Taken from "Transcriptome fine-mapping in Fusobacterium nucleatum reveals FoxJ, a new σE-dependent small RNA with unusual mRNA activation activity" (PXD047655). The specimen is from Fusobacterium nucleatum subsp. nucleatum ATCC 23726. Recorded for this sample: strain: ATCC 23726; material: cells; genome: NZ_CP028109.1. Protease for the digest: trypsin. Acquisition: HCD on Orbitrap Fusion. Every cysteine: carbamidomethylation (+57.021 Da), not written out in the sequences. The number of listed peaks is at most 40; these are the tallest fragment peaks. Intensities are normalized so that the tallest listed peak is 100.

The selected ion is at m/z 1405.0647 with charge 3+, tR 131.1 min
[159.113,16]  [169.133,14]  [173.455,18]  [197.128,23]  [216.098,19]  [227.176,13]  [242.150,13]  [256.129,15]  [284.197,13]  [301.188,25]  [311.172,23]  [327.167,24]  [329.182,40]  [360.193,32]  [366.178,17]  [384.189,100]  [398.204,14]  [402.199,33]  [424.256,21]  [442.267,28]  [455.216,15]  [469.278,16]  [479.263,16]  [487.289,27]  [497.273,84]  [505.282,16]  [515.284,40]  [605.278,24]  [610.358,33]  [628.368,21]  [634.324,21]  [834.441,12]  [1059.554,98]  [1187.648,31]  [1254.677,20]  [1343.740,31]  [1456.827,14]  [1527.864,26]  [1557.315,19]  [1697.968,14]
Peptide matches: {"SVSAGIILSGSEPVYMNPEIDENLGIALGVKPQTVENMLK": 0.90}
Mods: none
Monoisotopic mass: 4212.1698 Da
Precursor error: +0.6 ppm
Share of listed intensity explained: 84%
Backbone bonds with an ion: 13 of 39
Organism: Fusobacterium nucleatum
Neutral mass: 4212.172 Da
Order taken from the database: S1-G5, L8-N17, P18-L24, G25-I26, G29-V30, P32-Q33, T34-V35, N37-K40
Marked peaks: 159.113 [a(2)], 169.133 [internal-PV-CO], 197.128 [internal-PV], 216.098 [internal-SAG], 227.176 [internal-II], 242.150 [internal-AGI], 256.129 [b(3)-H2O], 284.197 [internal-GII], 311.172 [internal-QTV-H2O], 327.167 [b(4)-H2O], 329.182 [internal-QTV], 360.193 [internal-PVY], 384.189 [b(5)-H2O], 402.199 [b(5)], 455.216 [internal-PEID], 487.289 [a(6)], 497.273 [b(6)-H2O], 505.282 [y(4)], 515.284 [b(6)], 605.278 [internal-PVYMN], 610.358 [b(7)-H2O], 628.368 [b(7)], 634.324 [y(5)], 834.441 [y(7)], 1059.554 [y(9)], 1187.648 [y(10)], 1254.677 [y(23) 2+], 1343.740 [y(12)], 1456.827 [y(13)], 1527.864 [y(14)], 1697.968 [y(16)]